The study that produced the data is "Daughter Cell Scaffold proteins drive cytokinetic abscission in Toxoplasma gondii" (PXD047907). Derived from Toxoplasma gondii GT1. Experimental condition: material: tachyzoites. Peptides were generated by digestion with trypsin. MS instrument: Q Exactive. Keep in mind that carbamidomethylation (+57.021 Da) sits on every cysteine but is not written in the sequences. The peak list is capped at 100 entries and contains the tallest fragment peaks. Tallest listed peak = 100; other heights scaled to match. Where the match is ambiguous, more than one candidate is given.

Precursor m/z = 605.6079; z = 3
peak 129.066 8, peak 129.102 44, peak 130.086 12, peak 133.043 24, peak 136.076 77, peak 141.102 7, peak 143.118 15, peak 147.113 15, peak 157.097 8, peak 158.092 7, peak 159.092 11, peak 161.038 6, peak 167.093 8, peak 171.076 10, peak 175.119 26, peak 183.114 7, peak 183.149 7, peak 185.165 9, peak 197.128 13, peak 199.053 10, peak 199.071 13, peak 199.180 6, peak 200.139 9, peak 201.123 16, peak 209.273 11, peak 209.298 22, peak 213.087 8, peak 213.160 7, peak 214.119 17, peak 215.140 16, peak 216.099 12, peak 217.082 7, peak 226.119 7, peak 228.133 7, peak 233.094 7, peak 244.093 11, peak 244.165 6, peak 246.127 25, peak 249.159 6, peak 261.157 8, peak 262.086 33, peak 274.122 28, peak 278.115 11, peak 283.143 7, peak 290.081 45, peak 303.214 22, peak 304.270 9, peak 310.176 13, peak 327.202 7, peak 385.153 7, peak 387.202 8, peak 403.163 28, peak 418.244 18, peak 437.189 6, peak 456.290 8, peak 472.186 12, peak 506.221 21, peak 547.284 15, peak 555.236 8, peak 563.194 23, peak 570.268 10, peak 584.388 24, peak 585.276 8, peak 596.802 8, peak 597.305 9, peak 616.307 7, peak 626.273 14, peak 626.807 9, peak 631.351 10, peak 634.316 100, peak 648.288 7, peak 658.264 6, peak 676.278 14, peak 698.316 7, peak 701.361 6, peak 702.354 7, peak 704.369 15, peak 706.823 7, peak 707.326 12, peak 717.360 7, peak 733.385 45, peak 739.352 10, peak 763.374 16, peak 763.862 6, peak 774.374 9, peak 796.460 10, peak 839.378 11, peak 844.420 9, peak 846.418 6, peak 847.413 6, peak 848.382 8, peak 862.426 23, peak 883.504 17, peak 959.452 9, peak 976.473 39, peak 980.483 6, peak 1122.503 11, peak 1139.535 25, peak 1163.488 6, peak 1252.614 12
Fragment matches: y5 634.316, imm(Y) 136.076, y6 733.385, b2 290.081, y1-H2O 129.102, y8 976.473, a2 262.086, b3 403.163, int LC 274.122, y9 1139.535, int LC-CO 246.127, a1 133.043, y7 862.426, b4 563.194, y2 303.214, int YNEV 506.221, y3 418.244, y12++ 763.374, y1 147.113, y4 547.284, b5 676.278, int SE-H2O 199.071, y1-NH3 130.086, y11++ iso1 707.326, y10 1252.614, int NE-CO 216.099, int YN 278.115, int NE 244.093, y9-NH3 1122.503, y9++ 570.268, y10++ 626.807, y7-H2O 844.420, y8-NH3 959.452, b3-H2O 385.153, y11++ 706.823, y11-NH3++ 698.316, a5 648.288, y5-H2O 616.307, int SE 217.082, b9-H2O 1163.488, b5-H2O 658.264
Best match: CELCLYNEVSEDRK
Certainty: 99%
Modified residues: only the fixed ones
Error: +2.4 ppm
Explained intensity: 60%
Source protein: Transmembrane protein (TGGT1_313640, A0A125YXY4)
Residues: 105-118
Organism: Toxoplasma gondii
Neutral mass: 1813.802 Da
Order not fixed by the main ion series: C1-E2